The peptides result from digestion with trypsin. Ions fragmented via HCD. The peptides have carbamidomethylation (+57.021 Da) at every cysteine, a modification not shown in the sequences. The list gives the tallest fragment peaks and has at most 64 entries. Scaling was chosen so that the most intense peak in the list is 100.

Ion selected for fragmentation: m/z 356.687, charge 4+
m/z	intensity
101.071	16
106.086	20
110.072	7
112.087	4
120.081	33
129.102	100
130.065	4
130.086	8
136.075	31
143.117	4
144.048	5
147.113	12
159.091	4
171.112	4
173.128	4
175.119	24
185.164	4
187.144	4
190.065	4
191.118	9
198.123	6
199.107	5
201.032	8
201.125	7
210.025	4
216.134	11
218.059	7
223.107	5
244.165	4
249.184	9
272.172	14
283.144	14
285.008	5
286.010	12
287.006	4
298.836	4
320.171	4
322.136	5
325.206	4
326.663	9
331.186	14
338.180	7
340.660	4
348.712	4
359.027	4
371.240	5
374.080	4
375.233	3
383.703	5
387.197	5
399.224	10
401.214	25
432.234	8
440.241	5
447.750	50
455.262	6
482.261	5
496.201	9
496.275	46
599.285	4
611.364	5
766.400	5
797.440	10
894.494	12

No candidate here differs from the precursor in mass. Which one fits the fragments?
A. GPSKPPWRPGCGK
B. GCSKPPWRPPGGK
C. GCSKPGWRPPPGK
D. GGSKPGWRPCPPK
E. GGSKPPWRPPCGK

The answer is GCSKPPWRPPGGK, option B. Matched b and y ion counts: 1 for A, 11 for B, 7 for C, 3 for D and 2 for E.

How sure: almost certain
Fragment assignments:
ion	m/z
y1 +K	147.113
y5	455.262
y6 +R	611.364
y7 +W	797.440
y7++	399.224
y8 +P	894.494
y8++	447.750
y8+++	298.836
y9++ +P	496.275
y9+++	331.186
b2 +GC	218.059
y1-H2O	129.102
y1-NH3	130.086
a2	190.065
int PWR	440.241
imm. R-NH3	112.087
imm. W	159.091